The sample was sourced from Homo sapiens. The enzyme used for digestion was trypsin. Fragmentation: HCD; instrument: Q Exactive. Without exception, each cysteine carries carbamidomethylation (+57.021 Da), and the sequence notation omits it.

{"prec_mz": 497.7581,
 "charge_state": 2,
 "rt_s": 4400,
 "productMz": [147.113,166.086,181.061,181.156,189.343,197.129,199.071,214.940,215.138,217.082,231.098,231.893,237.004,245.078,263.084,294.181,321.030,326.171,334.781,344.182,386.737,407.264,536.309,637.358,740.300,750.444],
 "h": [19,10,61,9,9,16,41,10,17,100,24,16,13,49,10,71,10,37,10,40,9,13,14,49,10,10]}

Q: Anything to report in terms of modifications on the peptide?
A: The answer is no.

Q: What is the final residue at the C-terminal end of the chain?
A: Lysine, K.

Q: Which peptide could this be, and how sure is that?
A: DELTEIFK 99%

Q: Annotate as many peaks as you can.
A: 147.113: y1 | 197.129: int(LT-18) | 215.138: int(LT) | 217.082: a2 | 231.098: int(TE) | 245.078: b2 | 294.181: y2 | 326.171: int(ELT-18) | 344.182: int(ELT) | 407.264: y3 | 536.309: y4 | 637.358: y5 | 750.444: y6

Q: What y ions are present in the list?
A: y1, y2, y3, y4, y5 and y6.